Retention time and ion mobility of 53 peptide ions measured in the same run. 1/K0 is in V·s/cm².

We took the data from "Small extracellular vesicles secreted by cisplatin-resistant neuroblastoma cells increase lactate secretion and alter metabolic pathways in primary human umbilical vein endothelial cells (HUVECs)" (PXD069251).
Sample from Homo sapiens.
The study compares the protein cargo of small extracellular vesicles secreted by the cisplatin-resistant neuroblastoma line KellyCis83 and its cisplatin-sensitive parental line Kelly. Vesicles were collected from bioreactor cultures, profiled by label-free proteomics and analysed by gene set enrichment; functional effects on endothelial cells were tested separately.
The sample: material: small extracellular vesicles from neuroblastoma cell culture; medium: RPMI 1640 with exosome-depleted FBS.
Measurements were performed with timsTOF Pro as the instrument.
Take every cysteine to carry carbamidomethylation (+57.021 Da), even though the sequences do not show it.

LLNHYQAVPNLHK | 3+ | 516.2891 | 18.3 min | 0.822
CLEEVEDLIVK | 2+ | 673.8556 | 40.3 min | 0.971
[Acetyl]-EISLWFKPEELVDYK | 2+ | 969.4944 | 54.4 min | 1.167
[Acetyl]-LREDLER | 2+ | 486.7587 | 15.7 min | 0.837
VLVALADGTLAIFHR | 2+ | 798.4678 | 46.7 min | 1.145
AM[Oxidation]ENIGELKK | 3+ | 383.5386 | 11.1 min | 0.696
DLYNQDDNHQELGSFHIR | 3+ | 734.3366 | 28.5 min | 0.930
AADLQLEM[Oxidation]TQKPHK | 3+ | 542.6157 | 11.5 min | 0.812
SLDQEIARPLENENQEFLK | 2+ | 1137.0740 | 36.6 min | 1.240
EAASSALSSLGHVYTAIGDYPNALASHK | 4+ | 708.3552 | 43.4 min | 0.982
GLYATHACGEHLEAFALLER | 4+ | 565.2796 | 36.3 min | 0.844
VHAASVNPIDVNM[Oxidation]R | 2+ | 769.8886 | 17.9 min | 1.016
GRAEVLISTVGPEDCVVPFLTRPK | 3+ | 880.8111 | 42.2 min | 1.095
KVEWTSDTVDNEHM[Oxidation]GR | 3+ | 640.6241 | 13.4 min | 0.906
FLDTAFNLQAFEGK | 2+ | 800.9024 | 48.0 min | 1.053
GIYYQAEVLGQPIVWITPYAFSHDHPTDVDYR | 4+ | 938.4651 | 53.2 min | 1.116
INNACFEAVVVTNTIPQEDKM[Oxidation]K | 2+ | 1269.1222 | 34.0 min | 1.369
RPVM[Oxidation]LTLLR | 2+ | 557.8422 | 24.7 min | 0.903
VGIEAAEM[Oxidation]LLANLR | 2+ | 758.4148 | 52.7 min | 1.118
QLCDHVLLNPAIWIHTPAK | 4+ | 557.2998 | 41.9 min | 0.865
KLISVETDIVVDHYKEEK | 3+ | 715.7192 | 26.2 min | 0.973
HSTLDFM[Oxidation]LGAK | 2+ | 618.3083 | 24.3 min | 0.925
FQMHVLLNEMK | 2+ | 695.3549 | 32.9 min | 1.039
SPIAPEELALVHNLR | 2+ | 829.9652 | 37.1 min | 1.145
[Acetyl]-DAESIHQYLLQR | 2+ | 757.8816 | 29.5 min | 1.030
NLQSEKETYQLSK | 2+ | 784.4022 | 14.3 min | 1.057
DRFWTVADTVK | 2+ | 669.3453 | 29.9 min | 1.002
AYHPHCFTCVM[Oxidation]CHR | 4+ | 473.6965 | 10.5 min | 0.789
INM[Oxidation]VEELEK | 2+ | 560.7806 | 17.6 min | 0.883
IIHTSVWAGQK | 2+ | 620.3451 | 17.0 min | 0.931
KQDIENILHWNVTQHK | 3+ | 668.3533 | 29.2 min | 0.883
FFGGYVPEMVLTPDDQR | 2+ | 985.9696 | 47.7 min | 1.150
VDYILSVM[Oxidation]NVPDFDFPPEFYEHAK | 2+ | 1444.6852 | 53.3 min | 1.387
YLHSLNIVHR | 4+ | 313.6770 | 17.3 min | 0.683
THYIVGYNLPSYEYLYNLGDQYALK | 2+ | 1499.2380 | 50.6 min | 1.401
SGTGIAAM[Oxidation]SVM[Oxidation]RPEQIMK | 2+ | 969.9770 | 22.5 min | 1.242
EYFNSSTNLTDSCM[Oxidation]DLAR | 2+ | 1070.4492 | 30.4 min | 1.181
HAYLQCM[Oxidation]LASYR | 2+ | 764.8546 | 21.3 min | 1.018
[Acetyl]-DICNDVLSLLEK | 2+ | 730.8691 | 53.9 min | 0.991
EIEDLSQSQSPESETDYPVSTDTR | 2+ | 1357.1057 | 28.9 min | 1.256
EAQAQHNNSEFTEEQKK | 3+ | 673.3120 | 9.0 min | 0.909
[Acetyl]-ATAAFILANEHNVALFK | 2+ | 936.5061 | 44.7 min | 1.223
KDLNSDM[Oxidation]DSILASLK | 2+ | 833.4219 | 31.3 min | 1.076
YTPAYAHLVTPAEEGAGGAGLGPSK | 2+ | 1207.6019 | 30.9 min | 1.266
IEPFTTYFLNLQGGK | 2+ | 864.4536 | 50.7 min | 1.093
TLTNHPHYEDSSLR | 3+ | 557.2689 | 12.0 min | 0.852
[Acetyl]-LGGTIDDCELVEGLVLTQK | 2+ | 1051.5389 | 52.7 min | 1.203
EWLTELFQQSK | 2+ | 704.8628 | 47.5 min | 0.993
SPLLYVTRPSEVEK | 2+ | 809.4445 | 25.8 min | 1.101
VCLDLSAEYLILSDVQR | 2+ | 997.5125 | 53.6 min | 1.183
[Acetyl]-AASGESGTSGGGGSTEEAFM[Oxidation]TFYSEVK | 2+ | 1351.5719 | 47.0 min | 1.376
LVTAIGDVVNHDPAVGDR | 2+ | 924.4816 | 30.9 min | 1.172
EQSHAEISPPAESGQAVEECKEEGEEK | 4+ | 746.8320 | 17.0 min | 0.998